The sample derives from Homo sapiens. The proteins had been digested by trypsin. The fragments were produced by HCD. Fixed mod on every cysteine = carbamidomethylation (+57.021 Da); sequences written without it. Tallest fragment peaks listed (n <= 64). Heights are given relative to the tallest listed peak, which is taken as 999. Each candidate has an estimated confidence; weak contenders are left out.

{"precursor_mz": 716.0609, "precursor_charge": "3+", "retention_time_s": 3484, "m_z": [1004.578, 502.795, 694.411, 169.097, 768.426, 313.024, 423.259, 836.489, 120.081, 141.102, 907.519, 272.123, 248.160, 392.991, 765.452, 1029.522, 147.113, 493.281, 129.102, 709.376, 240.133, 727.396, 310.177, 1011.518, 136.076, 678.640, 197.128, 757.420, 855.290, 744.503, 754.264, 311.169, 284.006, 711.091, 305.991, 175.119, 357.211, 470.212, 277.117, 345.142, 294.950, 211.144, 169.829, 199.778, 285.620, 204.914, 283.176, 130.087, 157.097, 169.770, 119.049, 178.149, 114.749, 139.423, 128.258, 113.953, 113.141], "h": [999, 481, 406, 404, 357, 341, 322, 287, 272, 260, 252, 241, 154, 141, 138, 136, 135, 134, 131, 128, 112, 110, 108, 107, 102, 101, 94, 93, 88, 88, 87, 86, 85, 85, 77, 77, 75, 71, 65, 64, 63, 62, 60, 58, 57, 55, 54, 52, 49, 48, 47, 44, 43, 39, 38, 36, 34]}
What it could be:
* VGDIATGISSQIPAAAFSLVTK, probability 0.99
Elemental formula: C96H160N24O31
Theoretical neutral mass: 2145.1681 Da
Bond coverage: 11 of 21
Protein: Mitogen-activated protein kinase kinase kinase 14 (MAP3K14, Q99558)
Observed mass: 2145.161 Da
Labelled peaks: 147.113 (y1), 248.160 (y2), 694.411 (y6), 765.452 (y7), 836.489 (y8), 907.519 (y9), 1004.578 (y10), 502.795 (y10(2+)), 157.097 (b2), 272.123 (b3), 727.396 (b8), 1029.522 (b11), 130.087 (y1-17), 1011.518 (b11-18), 129.102 (a2), 141.102 (int(PA-28)), 169.097 (int(PA)), 211.144 (int(IP)), 240.133 (int(PAA)), 311.169 (int(PAAA)), 120.081 (Imm-F)